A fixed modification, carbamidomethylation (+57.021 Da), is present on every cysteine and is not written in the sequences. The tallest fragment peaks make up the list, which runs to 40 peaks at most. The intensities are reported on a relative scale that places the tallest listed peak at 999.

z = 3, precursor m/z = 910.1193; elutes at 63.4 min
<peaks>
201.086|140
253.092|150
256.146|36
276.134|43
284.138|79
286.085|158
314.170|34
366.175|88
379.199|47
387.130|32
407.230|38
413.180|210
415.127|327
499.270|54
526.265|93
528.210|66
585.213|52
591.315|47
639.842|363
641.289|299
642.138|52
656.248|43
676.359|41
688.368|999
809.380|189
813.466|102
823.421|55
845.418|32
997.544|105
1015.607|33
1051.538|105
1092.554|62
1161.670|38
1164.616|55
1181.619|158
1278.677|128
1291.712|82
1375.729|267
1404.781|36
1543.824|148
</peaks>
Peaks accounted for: 201.086 internal AE | 256.146 internal PW-CO | 284.138 internal PW | 314.170 internal AEL | 379.199 internal PPPS | 407.230 y9++ | 413.180 internal PWE | 499.270 y11++ | 526.265 internal ELPW | 591.315 y13++ | 639.842 y14++ | 641.289 internal PWELD | 688.368 y15++ | 813.466 y9 | 997.544 y11 | 1092.554 y22++ | 1181.619 y13 | 1278.677 y14 | 1375.729 y15 | 1543.824 y17
Candidate sequences:
#1 CAAELPWELDPAPPPSPSPASGAAALR, high
Modifications: only the fixed ones
Chemical formula: C121H186N32O38S
Theoretical neutral mass: 2727.3327 Da
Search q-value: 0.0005
Measured neutral mass: 2727.336 Da

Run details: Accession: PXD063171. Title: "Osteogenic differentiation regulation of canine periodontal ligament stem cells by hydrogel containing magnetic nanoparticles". organism=Canis lupus lupus. Conditions of this sample: material: periodontal ligament stem cells. The peptides come from proteins digested with trypsin. Source instrument: Q Exactive.